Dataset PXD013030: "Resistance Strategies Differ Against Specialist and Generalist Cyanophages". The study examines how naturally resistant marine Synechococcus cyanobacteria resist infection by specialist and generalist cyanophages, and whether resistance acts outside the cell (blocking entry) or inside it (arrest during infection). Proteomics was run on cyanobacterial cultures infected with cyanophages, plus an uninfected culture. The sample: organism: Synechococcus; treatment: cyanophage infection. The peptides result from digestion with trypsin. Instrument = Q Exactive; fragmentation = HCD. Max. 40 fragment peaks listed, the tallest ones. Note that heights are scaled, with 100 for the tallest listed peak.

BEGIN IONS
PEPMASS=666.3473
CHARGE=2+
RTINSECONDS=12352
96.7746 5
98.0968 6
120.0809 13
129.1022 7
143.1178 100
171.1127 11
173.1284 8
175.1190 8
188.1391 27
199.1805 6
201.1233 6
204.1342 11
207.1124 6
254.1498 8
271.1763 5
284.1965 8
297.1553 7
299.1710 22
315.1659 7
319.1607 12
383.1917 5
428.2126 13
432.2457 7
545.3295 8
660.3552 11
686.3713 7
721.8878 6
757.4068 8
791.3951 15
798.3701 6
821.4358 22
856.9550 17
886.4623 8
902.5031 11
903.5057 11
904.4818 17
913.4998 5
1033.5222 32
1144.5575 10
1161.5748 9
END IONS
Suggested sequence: (+57.02)-LQELMDLLDGK - 0.85
Modifications: carbamidomethylation on the N-terminus
Calculated mass: 1330.6803 Da
Matched intensity: 58%
Bonds covered: 9 of 10
Observed mass: 1330.680 Da
Order not fixed by the main ion series: G10-K11
Identified fragments: a1 (143.12), y9 (1033.52), b2 (299.17), y8 (904.48), y7 (791.40), b3 (428.21), y3 (319.16), b1 (171.11), y6 (660.36), y2 (204.13), y10-NH3 (1144.56), y10 (1161.57), y5 (545.33), y8-H2O (886.46), y4 (432.25), y1-H2O (129.10), a2 (271.18)